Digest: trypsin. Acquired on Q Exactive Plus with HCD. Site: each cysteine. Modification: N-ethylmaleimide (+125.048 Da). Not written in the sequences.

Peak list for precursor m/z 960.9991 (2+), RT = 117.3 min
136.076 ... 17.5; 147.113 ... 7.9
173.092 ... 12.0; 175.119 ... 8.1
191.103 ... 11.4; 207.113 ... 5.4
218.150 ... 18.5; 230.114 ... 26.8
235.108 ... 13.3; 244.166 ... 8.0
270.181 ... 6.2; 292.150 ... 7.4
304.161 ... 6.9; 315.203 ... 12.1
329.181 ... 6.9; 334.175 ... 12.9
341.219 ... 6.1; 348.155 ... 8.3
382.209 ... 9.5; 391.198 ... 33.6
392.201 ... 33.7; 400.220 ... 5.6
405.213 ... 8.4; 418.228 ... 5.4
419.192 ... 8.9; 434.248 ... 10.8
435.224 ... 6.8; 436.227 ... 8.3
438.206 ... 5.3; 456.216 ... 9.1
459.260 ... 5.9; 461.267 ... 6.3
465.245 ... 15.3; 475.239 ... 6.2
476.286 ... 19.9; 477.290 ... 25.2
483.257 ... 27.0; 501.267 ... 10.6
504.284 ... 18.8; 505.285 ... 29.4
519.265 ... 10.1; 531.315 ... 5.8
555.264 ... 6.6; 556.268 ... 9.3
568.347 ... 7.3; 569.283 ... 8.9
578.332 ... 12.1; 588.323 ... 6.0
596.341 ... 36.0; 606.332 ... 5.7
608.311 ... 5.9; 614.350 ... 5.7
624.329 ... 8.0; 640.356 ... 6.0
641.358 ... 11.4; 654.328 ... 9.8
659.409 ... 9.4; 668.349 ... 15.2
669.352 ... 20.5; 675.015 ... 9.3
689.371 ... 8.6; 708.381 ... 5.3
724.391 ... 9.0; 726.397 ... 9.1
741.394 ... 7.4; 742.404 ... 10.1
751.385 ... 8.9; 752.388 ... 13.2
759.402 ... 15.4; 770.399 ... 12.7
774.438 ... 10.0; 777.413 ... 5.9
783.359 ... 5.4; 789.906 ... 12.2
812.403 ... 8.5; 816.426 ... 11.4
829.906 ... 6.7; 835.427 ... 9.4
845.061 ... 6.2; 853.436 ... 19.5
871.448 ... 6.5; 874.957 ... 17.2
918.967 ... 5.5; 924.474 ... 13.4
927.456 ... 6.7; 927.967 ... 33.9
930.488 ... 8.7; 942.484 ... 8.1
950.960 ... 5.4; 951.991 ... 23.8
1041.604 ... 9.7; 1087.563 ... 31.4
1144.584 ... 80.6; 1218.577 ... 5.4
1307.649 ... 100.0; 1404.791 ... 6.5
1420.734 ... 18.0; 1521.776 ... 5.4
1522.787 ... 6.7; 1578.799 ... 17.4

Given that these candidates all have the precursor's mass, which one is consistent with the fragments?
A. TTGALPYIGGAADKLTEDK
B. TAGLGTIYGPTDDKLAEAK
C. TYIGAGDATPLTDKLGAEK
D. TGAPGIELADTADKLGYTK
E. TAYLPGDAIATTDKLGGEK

The answer is TAGLGTIYGPTDDKLAEAK, option B.

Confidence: very strong
Peak identities: Y immonium at 136.08, y(1) at 147.11, b(2) at 173.09, y(2) at 218.15, b(3) at 230.11, y(3)-H2O at 329.18, internal IYG at 334.18, b(5)-H2O at 382.21, b(5) at 400.22, y(4) at 418.23, internal YGPT at 419.19, internal GTIY at 435.22, b(6)-H2O at 483.26, b(6) at 501.27, y(5) at 531.32, b(7)-H2O at 596.34, b(7) at 614.35, y(12)(2+) at 654.33, y(6) at 659.41, b(15)(2+) at 752.39, b(8)-H2O at 759.40, y(7) at 774.44, b(8) at 777.41, y(15)(2+) at 789.91, b(9)-H2O at 816.43, y(8)-H2O at 871.45, y(17)(2+) at 874.96, p-H2O(2+) at 951.99, y(10) at 1087.56, y(11) at 1144.58, y(12) at 1307.65, y(13) at 1420.73, y(14) at 1521.78, y(14) M+1 at 1522.79, y(15) at 1578.80